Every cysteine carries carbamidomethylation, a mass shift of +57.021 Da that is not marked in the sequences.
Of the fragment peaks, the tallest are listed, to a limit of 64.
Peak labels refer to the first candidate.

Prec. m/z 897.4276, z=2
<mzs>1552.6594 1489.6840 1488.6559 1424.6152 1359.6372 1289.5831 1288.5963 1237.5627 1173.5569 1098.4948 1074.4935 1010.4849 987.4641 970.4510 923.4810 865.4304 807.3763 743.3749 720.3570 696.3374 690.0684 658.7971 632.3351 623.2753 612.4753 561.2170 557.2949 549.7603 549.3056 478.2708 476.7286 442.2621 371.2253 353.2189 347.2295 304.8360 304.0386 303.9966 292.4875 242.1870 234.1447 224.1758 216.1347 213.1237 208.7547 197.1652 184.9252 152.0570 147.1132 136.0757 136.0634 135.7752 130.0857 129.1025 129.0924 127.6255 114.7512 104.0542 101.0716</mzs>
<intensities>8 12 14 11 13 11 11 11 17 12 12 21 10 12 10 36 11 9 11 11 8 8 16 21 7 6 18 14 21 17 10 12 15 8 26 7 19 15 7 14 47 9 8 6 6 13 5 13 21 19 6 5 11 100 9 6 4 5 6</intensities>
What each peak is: 101.07 (Imm-Q); 104.05 (Imm-M); 129.10 (y1-H2O); 130.09 (y1-NH3); 136.08 (Imm-Y); 147.11 (y1); 216.13 (y2-H2O); 224.18 (b2-H2O); 234.14 (y2); 242.19 (b2); 347.23 (y3); 353.22 (b3-H2O); 371.23 (b3); 442.26 (b4); 476.73 (b8-H2O^2); 478.27 (y4); 549.31 (y5); 549.76 (b9^2); 557.29 (b5); 623.28 (b10^2); 658.80 (b11^2); 696.34 (y6); 720.36 (b6); 807.38 (b7); 865.43 (precursor-CH4SO^2); 970.45 (b8); 987.46 (y8); 1074.49 (y9); 1098.49 (b9); 1173.56 (y10-CH4SO); 1237.56 (y10); 1552.66 (y13)
First choice: KLEADYSYQM(ox)AMLSK
Chance of being right: 0.99
Mods: oxidation on M10 | Molecular formula: C78H124N18O26S2 | Calculated mass: 1792.8376 Da | Share of listed intensity explained: 67% | Source protein: CzcB-like barrel-sandwich hybrid domain-containing protein (HCBAA847_0629, A0AAI8QFR2) | Precursor neutral mass: 1792.841 Da | Residues whose order the peaks leave open: K1-L2

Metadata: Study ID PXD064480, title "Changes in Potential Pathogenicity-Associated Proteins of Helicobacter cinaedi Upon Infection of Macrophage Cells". Origin (species): Helicobacter cinaedi CCUG 18818 = ATCC BAA-847. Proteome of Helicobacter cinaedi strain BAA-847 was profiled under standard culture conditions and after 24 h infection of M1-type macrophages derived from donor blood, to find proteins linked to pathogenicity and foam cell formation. Sample details: strain: ATCC BAA-847. The peptides result from digestion with trypsin. Instrument for these spectra: Q Exactive HF.